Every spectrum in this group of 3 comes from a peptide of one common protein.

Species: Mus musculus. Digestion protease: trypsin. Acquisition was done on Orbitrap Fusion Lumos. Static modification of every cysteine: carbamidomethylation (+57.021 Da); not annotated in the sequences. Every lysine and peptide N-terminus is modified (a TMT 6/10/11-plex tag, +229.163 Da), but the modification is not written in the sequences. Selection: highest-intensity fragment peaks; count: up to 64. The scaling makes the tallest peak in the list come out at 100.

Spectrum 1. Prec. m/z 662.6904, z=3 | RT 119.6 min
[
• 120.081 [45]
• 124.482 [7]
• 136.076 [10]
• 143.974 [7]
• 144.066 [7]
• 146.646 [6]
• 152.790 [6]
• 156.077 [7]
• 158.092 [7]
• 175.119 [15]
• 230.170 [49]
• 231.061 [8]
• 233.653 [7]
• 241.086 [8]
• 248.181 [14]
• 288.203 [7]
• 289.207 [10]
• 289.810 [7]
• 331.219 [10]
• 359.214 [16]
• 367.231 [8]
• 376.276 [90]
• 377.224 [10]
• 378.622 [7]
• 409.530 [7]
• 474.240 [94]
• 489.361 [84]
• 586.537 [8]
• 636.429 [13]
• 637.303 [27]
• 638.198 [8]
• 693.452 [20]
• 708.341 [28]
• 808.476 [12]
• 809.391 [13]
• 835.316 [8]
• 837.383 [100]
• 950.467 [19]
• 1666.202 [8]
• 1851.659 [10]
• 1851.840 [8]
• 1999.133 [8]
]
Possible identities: {"EN[+0.9840]YAELLDDGFLK": "99%"}
Peaks accounted for: y1 (376.28), y2 (489.36), y3 (636.43), y4 (693.45), y5 (808.48), b1 (359.21), b2 (474.24), b3 (637.30), b4 (708.34), b5 (837.38), b6 (950.47), a1 (331.22), a5 (809.39), internal DD (231.06), Imm-F (120.08), Imm-Y (136.08), whole tag (230.17)

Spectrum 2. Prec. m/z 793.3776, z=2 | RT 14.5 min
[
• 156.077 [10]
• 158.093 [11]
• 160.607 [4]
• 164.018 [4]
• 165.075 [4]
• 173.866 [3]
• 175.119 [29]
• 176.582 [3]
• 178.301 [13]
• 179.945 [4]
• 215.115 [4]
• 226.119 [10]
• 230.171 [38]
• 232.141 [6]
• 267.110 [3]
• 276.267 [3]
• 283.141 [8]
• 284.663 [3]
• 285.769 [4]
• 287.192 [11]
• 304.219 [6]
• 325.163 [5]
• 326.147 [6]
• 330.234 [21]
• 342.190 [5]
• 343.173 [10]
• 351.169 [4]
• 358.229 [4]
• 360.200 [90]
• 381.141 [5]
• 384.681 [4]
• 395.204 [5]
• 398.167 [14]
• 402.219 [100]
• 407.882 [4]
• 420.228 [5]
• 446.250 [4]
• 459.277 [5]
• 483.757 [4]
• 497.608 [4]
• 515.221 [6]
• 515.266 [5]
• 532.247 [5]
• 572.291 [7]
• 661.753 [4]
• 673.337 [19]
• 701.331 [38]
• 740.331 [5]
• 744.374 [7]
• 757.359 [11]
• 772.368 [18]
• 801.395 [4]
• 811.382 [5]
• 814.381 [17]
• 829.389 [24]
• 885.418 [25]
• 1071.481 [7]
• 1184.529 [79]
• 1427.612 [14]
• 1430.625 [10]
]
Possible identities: {"GDP[+15.9949]GEAGPQGDQGR": "90%"}
Peaks accounted for: y1 (175.12), y2 (232.14), y3 (360.20), y5 (532.25), y7 (757.36), y8 (814.38), y9 (885.42), y11 (1071.48), y12 (1184.53), b1 (287.19), b2 (402.22), b3 (515.27), b4 (572.29), b5 (701.33), b6 (772.37), b7 (829.39), y1-NH3 (158.09), y2-NH3 (215.12), y3-H2O (342.19), y3-NH3 (343.17), y5-NH3 (515.22), y7-NH3 (740.33), b7-H2O (811.38), a5 (673.34), a6 (744.37), a7 (801.40), internal PQ (226.12), internal GPQ (283.14), internal PQGD (398.17), whole tag (230.17)

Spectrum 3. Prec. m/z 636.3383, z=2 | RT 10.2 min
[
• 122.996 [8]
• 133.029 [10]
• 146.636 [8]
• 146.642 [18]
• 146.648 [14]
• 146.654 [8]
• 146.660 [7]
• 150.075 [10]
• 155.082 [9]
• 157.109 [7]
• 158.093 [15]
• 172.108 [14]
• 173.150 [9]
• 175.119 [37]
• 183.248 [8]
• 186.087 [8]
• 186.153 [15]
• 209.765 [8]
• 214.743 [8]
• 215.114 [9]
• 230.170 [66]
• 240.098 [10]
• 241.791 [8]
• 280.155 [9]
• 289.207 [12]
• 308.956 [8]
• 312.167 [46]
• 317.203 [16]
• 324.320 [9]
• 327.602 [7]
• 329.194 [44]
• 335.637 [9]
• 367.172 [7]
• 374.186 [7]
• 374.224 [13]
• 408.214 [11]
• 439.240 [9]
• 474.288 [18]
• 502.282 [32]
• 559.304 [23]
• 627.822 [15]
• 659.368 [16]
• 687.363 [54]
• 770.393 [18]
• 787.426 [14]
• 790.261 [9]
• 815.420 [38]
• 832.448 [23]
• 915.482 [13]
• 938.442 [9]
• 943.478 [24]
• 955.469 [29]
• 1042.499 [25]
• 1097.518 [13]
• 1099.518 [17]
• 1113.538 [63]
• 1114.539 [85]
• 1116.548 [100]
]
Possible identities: {"SGQGQQQPGR": "99%"}
Peaks accounted for: y1 (175.12), y3 (329.19), y7 (770.39), y9 (955.47), b1 (317.20), b2 (374.22), b3 (502.28), b4 (559.30), b5 (687.36), b6 (815.42), b7 (943.48), y1-H2O (157.11), y1-NH3 (158.09), y2-NH3 (215.11), y3-NH3 (312.17), y4-H2O (439.24), y9-NH3 (938.44), a1 (289.21), a3 (474.29), a5 (659.37), a6 (787.43), a7 (915.48), prec-NH3^2 (627.82), whole tag (230.17)

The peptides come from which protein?
Collagen alpha-1(VI) chain (Col6a1, Q04857).

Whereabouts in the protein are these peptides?
GDPGEAGPQGDQGR (442-455), ENYAELLDDGFLK (788-800), SGQGQQQPGR (876-885).

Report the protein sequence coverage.
4% of the sequence (37 out of 1025 residues).